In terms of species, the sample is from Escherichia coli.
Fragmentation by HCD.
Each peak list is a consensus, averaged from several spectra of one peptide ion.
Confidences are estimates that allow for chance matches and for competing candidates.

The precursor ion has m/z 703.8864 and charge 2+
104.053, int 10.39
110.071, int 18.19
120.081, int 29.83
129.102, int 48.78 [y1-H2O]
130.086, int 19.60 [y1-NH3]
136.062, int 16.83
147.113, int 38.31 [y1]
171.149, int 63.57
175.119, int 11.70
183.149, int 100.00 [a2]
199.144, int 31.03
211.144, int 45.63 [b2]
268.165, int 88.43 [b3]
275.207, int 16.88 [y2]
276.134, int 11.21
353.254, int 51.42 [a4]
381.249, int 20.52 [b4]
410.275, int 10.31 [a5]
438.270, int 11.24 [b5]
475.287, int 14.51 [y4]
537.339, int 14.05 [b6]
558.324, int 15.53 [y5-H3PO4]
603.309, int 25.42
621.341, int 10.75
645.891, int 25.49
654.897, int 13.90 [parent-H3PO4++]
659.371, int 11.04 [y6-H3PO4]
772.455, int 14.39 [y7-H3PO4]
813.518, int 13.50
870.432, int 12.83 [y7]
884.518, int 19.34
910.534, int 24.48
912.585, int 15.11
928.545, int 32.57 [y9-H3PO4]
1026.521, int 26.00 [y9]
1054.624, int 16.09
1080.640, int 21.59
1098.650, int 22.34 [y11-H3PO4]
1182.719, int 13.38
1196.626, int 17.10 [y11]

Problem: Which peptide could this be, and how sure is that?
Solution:
1. PLGIGVLTT[Phospho]AEKK: 90%
2. PLGIGVLT[Phospho]TAEKK: 5%

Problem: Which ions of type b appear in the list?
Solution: b2, b3, b4, b5 and b6.